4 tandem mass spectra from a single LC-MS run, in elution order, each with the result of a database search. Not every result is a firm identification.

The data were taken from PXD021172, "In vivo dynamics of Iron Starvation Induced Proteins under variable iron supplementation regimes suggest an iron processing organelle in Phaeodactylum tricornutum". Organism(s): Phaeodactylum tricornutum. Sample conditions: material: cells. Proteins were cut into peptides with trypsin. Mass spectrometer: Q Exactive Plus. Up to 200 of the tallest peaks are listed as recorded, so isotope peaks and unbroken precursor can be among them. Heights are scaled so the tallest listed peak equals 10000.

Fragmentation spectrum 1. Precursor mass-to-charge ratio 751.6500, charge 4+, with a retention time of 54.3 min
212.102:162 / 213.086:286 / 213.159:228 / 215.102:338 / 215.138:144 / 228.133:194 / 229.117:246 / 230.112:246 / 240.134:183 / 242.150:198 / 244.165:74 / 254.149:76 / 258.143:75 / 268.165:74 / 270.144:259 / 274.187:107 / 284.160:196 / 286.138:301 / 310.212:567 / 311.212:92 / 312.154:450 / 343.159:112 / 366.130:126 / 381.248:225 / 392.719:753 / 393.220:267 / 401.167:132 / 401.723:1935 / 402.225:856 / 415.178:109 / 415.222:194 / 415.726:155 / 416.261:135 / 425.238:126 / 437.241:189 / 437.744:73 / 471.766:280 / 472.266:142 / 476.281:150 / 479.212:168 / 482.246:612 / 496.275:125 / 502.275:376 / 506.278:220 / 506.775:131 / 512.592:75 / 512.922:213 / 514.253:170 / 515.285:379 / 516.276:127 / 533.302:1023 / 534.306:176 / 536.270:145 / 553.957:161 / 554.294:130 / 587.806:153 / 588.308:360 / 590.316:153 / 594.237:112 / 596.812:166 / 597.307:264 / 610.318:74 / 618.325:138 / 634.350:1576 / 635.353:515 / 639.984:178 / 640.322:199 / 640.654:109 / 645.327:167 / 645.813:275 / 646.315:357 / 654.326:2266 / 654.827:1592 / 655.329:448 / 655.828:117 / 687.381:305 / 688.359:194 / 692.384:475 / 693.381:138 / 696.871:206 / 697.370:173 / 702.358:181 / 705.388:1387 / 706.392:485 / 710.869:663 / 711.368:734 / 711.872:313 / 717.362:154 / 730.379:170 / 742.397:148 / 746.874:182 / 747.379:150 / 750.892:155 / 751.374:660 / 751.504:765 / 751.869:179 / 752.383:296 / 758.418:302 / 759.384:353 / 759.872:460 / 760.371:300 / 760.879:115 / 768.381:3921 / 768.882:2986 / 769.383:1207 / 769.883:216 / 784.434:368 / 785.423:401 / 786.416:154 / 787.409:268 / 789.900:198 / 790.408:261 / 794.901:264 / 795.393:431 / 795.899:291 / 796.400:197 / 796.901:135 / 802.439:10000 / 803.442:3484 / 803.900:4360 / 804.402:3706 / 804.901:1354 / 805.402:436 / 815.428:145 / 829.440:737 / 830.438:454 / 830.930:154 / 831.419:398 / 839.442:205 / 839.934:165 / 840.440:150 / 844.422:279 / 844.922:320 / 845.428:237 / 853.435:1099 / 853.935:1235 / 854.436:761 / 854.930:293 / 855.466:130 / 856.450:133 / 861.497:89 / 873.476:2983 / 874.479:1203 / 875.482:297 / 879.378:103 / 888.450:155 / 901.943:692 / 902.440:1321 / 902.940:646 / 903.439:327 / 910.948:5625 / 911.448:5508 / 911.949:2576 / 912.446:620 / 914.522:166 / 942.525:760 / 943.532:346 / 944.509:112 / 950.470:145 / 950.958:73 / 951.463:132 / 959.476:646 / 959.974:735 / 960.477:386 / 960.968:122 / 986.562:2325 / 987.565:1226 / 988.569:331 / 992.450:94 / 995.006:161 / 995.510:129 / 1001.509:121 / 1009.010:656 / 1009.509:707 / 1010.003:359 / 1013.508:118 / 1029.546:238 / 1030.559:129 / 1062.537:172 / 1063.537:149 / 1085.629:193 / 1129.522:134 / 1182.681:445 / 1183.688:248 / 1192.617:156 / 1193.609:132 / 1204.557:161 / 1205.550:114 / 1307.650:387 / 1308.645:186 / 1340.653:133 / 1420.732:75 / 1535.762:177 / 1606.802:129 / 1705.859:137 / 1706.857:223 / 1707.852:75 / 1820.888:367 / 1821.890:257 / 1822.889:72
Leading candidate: NPNRPLHLSYDIDAVDPVLAPATGTTVR selected as M+1
How sure: 0.99
Elemental formula: C132H212N38O42; Calculated mass: 3001.5621 Da; Explained intensity: 90%; Residues the ladder does not order: N1-P2, N3-R4, P5-L6, V27-R28
Peaks accounted for: 802.439 y(8), 910.948 b(16)++, 911.448 b(16)++ iso1, 803.900 b(14)++, 768.381 b(13)++, 804.402 b(14)++ iso1, 803.442 y(8) iso1, 768.882 b(13)++ iso1, 873.476 y(9), 911.949 b(16)++ iso2, 986.562 y(10), 654.326 b(11)++, 401.723 y(8)++, 654.827 b(11)++ iso1, 634.350 y(6), 705.388 y(7), 804.901 b(14)++ iso2, 902.440 b(16)-NH3++, 853.935 b(15)++ iso1, 987.565 y(10) iso1, 769.383 b(13)++ iso2, 874.479 y(9) iso1, 853.435 b(15)++, 533.302 y(5), 402.225 y(8)++ iso1, 854.436 b(15)++ iso2, 942.525 b(8), 392.719 y(8)-H2O++, 829.440 b(7), 959.974 b(17)++ iso1, 711.368 b(12)++ iso1, 1009.509 b(18)++ iso1, 901.943 b(16)-H2O++, 710.869 b(12)++, 1009.010 b(18)++, 902.940 b(16)-NH3++ iso1, 959.476 b(17)++, 912.446 b(16)++ iso3, 482.246 b(4), 310.212 int. PVL, 635.353 y(6) iso1, 706.392 y(7) iso1, 692.384 b(6), 759.872 b(13)-NH3++, 830.438 b(7) iso1, 312.154 int. VDP, 655.329 b(11)++ iso2, 1182.681 y(12), 805.402 b(14)++ iso3, 795.393 b(14)-NH3++, 1307.650 b(11), 960.477 b(17)++ iso2, 515.285 b(9)++, 784.434 y(8)-H2O, 1820.888 b(16), 588.308 b(10)-H2O++ iso1, 1010.003 b(18)++ iso2, 646.315 b(11)-NH3++ iso1, 759.384 b(13)-H2O++, 943.532 b(8) iso1, 215.102 int. VD, 988.569 y(10) iso2, 903.439 b(16)-NH3++ iso2, 844.922 b(15)-NH3++, 711.872 b(12)++ iso2, 687.381 y(7)-H2O, 286.138 int. DAV, 760.371 b(13)-NH3++ iso1, 875.482 y(9) iso2, 854.930 b(15)++ iso3, 795.899 b(14)-NH3++ iso1, 213.086 int. DP, 471.766 b(8)++, 844.422 b(15)-H2O++, 645.813 b(11)-NH3++, 393.220 y(8)-H2O++ iso1, 794.901 b(14)-H2O++, 790.408 b(22)+++, 270.144 int. PAT, 1821.890 b(16) iso1, 1183.688 y(12) iso1, 229.117 int. DI, 230.112 int. ATG, 845.428 b(15)-NH3++ iso1, 213.159 int. VL, 381.248 int. PVLA, 1706.857 b(15) iso1, 506.278 b(9)-H2O++, 769.883 b(13)++ iso3, 512.922 b(13)+++ iso1, 640.322 b(17)+++ iso1, 796.400 b(14)-NH3++ iso2, 415.222 b(7)++, 688.359 y(7)-NH3, 1085.629 y(11), 437.241 y(9)++, 1308.645 b(11) iso1, 240.134 int. APA, 702.358 b(12)-NH3++, 639.984 b(17)+++, 1535.762 b(13), 534.306 y(5) iso1, 479.212 int. LSYD, 645.327 b(11)-H2O++, 596.812 b(10)++, 212.102 b(2), 1192.617 b(10), 415.726 b(7)++ iso1, 587.806 b(10)-H2O++, 476.281 y(4), 950.470 b(17)-H2O++, 536.270 b(14)+++, 472.266 b(8)++ iso1, 693.381 b(6) iso1, 1705.859 b(15), 796.901 b(14)-NH3++ iso3, 856.450 y(9)-NH3, 401.167 int. DAVD, 951.463 b(17)-NH3++ iso1, 506.775 b(9)-H2O++ iso1, 855.466 y(9)-H2O, 1606.802 b(14), 516.276 y(5)-NH3, 425.238 int. DPVL, 366.130 int. SYD, 655.828 b(11)++ iso3, 760.879 b(13)-NH3++ iso2, 415.178 int. DIDA, 640.654 b(17)+++ iso2, 274.187 y(2), 1707.852 b(15) iso2, 512.592 b(13)+++, 1420.732 b(12), 950.958 b(17)-NH3++, 437.744 y(9)++ iso1, 1822.889 b(16) iso2

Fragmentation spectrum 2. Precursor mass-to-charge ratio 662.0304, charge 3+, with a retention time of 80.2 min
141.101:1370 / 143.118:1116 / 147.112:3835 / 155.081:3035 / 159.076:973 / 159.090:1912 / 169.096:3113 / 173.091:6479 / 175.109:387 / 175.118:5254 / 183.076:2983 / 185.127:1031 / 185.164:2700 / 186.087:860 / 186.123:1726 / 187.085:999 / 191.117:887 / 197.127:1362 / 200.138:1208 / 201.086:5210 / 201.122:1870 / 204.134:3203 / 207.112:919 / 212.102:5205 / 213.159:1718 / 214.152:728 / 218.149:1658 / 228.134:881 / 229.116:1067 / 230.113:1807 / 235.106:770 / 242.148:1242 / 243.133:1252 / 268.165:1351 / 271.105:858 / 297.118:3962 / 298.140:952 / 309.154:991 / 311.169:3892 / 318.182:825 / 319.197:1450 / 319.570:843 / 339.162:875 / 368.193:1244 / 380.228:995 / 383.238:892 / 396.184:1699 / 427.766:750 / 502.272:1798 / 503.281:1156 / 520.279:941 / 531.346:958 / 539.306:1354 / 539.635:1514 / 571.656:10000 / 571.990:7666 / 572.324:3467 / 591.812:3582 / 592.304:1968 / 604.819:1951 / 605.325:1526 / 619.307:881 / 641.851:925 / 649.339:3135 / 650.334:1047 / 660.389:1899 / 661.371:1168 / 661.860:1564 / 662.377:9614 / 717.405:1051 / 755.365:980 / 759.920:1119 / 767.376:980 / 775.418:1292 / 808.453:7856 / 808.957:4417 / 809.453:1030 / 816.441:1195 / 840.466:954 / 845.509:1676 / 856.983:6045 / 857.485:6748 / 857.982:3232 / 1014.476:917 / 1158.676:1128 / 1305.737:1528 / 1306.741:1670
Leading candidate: EAAPPNVFEALK[Carbamidomethyl]EVLTAK
How sure: 0.40
Also possible: EAAPPNVFEALKE[Carbamidomethyl]VLTAK (prob. 0.30); none of these (prob. 0.30)
Same sequence; the site is what is uncertain.
Peaks accounted for for the leading candidate: 571.656 y(15)+++, 808.453 y(14)++, 571.990 y(15)+++ iso1, 857.485 y(15)++ iso1, 173.091 a(2), 856.983 y(15)++, 201.086 b(2), 808.957 y(14)++ iso1, 311.169 int. PNV, 147.112 y(1), 572.324 y(15)+++ iso2, 857.982 y(15)++ iso2, 183.076 b(2)-H2O, 660.389 y(6), 201.122 y(2)-NH3, 845.509 y(7), 1306.741 y(11) iso1, 218.149 y(2), 1305.737 y(11), 319.197 y(3), 200.138 y(2)-H2O, 1158.676 y(10), 759.920 y(13)++, 809.453 y(14)++ iso2, 309.154 int. PPN, 531.346 y(5)

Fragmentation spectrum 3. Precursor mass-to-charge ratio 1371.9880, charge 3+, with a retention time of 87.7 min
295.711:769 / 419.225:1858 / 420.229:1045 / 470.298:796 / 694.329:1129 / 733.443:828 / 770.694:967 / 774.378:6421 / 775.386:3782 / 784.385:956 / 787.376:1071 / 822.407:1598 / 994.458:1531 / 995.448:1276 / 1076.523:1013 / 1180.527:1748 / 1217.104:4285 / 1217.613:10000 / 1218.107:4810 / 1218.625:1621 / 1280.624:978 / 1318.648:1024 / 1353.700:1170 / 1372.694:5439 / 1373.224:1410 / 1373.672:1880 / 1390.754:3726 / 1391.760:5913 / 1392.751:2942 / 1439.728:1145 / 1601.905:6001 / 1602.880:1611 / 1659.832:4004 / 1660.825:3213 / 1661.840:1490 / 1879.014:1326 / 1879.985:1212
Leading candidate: TSVATNM[Oxidation]AFEDELGAQPPLGFFDPLGLVADGDQEKFDR
How sure: 0.50
Also possible: none of these (prob. 0.50)
Peaks accounted for: 1217.613 y(22)++ iso1, 1218.107 y(22)++ iso2, 1217.104 y(22)++, 1659.832 y(15), 1660.825 y(15) iso1, 1180.527 y(10), 822.407 y(6), 994.458 y(8), 1661.840 y(15) iso2

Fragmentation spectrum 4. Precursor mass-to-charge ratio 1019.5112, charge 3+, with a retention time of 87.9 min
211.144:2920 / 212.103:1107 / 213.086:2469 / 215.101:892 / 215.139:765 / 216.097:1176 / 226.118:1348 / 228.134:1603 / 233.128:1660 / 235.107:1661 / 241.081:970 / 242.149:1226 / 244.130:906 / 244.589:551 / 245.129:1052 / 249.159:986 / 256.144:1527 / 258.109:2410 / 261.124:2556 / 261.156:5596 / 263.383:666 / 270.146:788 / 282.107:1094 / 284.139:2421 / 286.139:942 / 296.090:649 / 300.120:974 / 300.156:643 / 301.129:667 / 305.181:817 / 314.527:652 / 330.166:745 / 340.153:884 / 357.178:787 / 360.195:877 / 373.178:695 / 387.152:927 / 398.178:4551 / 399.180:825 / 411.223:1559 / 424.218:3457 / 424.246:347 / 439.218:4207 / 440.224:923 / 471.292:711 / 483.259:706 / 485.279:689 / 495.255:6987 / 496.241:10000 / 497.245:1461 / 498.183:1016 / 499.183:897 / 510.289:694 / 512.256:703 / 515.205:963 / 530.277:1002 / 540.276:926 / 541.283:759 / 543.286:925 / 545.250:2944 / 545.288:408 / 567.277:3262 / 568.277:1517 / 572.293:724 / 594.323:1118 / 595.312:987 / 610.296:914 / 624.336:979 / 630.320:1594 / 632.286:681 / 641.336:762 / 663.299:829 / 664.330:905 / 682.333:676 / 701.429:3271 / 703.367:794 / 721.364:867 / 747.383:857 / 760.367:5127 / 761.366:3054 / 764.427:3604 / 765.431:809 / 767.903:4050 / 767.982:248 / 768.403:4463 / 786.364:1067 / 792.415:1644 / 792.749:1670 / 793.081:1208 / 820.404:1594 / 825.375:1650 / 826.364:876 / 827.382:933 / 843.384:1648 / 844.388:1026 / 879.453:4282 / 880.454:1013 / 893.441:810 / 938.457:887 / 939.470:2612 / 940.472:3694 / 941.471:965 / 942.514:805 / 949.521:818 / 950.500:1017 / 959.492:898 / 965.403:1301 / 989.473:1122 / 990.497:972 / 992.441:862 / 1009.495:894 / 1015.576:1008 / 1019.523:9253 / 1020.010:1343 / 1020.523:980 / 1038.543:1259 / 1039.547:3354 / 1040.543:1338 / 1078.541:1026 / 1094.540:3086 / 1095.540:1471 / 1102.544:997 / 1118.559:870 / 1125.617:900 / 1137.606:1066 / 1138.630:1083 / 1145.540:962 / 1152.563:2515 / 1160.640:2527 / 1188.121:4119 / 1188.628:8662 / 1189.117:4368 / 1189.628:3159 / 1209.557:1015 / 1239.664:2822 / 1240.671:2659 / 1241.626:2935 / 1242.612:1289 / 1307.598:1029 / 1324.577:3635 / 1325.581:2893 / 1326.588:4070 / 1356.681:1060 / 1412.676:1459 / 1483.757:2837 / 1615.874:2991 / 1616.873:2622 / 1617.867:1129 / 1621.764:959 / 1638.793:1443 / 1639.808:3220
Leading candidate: QEEQLGTGIVDVFPWNFSQN[Deamidated]GLVAYNK selected as M+2
How sure: 0.90
Elemental formula: C139H204N34O44; Calculated mass: 3053.4771 Da; Explained intensity: 24%; Residues the ladder does not order: Q1-E2, L5-T7, I9-V12, P14-N16, S18-Q19, G21-L22, N26-K27
Peaks accounted for: 495.255 y(4), 261.156 y(2), 879.453 y(8), 764.427 y(7), 424.218 y(3), 1639.808 y(14) iso1, 1094.540 y(10), 545.250 int. FPWN, 1241.626 y(11), 1152.563 b(11)-H2O, 258.109 b(2), 825.375 b(8)-H2O, 843.384 b(8), 1095.540 y(10) iso1, 1638.793 y(14), 216.097 int. GTG, 594.323 y(5), 786.364 b(7), 844.388 b(8) iso1, 498.183 b(4)-NH3, 880.454 y(8) iso1, 530.277 int. VFPW, 990.497 y(9)-NH3, 241.081 b(2)-NH3, 515.205 b(4), 1621.764 y(14)-NH3, 286.139 int. N[Deamidated]GL, 387.152 b(3), 244.130 y(2)-NH3, 938.457 b(9)-H2O, 826.364 b(8)-NH3, 893.441 y(15)++, 765.431 y(7) iso1, 632.286 int. PWNFS